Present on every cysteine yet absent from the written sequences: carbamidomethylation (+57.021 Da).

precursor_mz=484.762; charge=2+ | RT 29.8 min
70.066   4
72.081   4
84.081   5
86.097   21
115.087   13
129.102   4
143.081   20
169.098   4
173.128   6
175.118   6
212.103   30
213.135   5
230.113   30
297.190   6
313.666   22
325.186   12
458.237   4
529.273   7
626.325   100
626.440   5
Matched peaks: [(175.118, "y1"), (458.237, "y4"), (529.273, "y5"), (626.325, "y6"), (313.666, "y6++"), (143.081, "b2"), (230.113, "b3"), (212.103, "b3-H2O"), (325.186, "b4-H2O"), (115.087, "a2"), (169.098, "int PA"), (70.066, "imm P"), (86.097, "imm L/I")]
Call: AASLPAGPER
Posterior probability: 0.99
Close rivals: none
Elemental formula: C41H69N13O14 | Theoretical neutral mass: 967.5087 Da | Bond coverage: 6 of 9 | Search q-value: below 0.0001 | Observed mass: 967.509 Da | Stretches of unproven order: G7-E9

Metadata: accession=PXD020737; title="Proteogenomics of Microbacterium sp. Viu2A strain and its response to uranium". Origin (species): Microbacterium sp. Sample details: strain: Viu2A. Proteins were cut into peptides with trypsin. Tandem mass spectra were obtained on Q Exactive HF.